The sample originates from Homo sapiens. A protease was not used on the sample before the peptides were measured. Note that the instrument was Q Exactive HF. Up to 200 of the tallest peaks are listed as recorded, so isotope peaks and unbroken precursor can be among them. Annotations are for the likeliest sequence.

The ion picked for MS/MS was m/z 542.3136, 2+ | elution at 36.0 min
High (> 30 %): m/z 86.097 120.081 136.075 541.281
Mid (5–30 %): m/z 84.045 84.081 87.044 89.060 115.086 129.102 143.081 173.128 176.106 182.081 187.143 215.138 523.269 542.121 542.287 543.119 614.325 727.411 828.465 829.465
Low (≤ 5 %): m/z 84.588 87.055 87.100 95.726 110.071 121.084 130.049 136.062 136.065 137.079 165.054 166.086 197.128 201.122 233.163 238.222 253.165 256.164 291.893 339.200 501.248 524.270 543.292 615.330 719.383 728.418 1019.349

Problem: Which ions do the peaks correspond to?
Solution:
- 182.081: y1 +Y
- 501.248: y3 +RY
- 614.325: y4 +I
- 727.411: y5 +I
- 828.465: y6 +T
- 143.081: b2 +AA
- 256.164: b3 +L
- 339.200: b4-H2O
- 115.086: a2
- 187.143: internal LT-CO
- 197.128: internal LT-H2O
- 215.138: internal LT
- 86.097: imm(L/I)
- 136.075: imm(Y)
- 87.100: imm(L/I) isotope
- 137.079: imm(Y) isotope
- 615.330: y4 isotope
- 728.418: y5 isotope
- 829.465: y6 isotope

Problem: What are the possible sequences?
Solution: AALTIIRYY - near certain, 99%

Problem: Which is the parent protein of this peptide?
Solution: Unconventional myosin-Id (MYO1D, O94832), residues 723 to 731.

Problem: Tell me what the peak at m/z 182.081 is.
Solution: The ion at m/z 182.081 is y1, corresponding to the last residue (Y), charge 1+.

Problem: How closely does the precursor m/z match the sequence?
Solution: Error in ppm: +0.2 (calculated m/z 542.3135).

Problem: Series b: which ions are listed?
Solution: b2 and b3.